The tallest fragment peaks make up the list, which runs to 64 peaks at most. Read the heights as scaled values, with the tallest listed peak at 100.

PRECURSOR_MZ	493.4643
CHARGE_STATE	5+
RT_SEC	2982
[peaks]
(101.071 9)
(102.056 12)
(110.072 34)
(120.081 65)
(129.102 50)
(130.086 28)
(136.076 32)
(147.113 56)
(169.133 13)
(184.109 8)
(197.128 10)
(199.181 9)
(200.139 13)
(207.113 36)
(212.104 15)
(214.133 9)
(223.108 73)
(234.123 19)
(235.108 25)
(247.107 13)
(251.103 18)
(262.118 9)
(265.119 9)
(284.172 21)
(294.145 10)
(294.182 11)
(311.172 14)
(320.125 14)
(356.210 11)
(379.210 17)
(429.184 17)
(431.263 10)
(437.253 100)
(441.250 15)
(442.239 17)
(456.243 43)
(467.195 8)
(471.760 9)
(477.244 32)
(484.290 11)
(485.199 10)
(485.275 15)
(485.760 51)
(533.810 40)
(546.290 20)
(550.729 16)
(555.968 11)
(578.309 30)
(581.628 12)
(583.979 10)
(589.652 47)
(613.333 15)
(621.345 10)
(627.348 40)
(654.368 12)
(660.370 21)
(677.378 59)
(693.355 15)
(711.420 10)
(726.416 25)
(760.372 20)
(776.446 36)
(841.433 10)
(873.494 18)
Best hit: SYSFVLTNRGNSAGGLQHRVTAK
Est. probability: 0.90
Other candidates: none
Theoretical neutral mass: 2462.2779 Da
Error: +2.9 ppm
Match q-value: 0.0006
Measured neutral mass: 2462.285 Da
Fragment annotation: Imm-Q (101.071), Imm-H (110.072), Imm-F (120.081), y1-H2O+ (129.102), y1-NH3+ (130.086), Imm-Y (136.076), y1+ (147.113), y2-H2O+ (200.139), a2+ (223.108), b2+ (251.103), b3-H2O+ (320.125), y6++ (356.210), internal LQH (379.210), b4-H2O+ (467.195), b4+ (485.199), y10++ (533.810), y16+++ (555.968), y17+++ (589.652), y18+++ (627.348), y19+++ (660.370), y6+ (711.420)

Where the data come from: The sample was taken from Mus musculus. Experimental condition: strain: C57BL/10J; extract: SDS lysate, MED FASP LysC and trypsin digest. Proteins were digested with trypsin. Which instrument and fragmentation? Q Exactive HF and HCD.